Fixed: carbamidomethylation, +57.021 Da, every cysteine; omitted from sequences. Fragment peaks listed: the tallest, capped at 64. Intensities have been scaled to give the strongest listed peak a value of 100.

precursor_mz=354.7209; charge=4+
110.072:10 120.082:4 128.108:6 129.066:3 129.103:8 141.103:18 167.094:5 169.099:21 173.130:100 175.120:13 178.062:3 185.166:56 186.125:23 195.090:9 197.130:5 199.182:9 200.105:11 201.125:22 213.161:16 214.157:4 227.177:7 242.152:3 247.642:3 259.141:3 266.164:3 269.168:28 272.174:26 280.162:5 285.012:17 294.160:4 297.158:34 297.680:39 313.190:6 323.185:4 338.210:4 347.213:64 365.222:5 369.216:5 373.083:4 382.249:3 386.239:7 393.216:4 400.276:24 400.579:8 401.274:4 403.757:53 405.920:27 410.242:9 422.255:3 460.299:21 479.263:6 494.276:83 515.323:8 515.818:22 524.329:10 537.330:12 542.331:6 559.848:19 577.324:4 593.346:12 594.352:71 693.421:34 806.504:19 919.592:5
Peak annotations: 175.120 y1 +R, 272.174 y2 +P, 537.330 y4 +HK, 269.168 y4^2+, 594.352 y5 +G, 297.680 y5^2+, 693.421 y6 +V, 347.213 y6^2+, 806.504 y7 +L, 403.757 y7^2+, 919.592 y8 +I, 460.299 y8^2+, 524.329 y9^2+ +Q, 559.848 y10^2+ +A, 405.920 y11^3+ +P, 201.125 b2 +TV, 369.216 b4 +PA, 577.324 y5-NH3, 515.818 y9-NH3^2+, 479.263 b5-H2O, 173.130 a2, 141.103 int PA-CO, 167.094 int GH-CO, 169.099 int PA, 185.166 int LV-CO, 195.090 int GH, 197.130 int VP, 199.182 int IL-CO, 200.105 int AQ, 213.161 int LV, 214.157 int QI-CO, 227.177 int IL, 242.152 int QI, 266.164 int HK, 294.160 int VGH, 297.158 int PAQ, 313.190 int AQI, 323.185 int GHK, 410.242 int PAQI, 422.255 int VGHK, 110.072 imm(H)
Leading candidate: TVPAQILVGHKPR
Match probability: 0.99
Alternatives: none
Precursor error: +9.6 ppm; Share of listed intensity explained: 77%; Bond coverage: 10 of 12; Order not fixed by the main ion series: T1-V2, H10-K11

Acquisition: This sample is of Homo sapiens origin. The fragments were produced by HCD.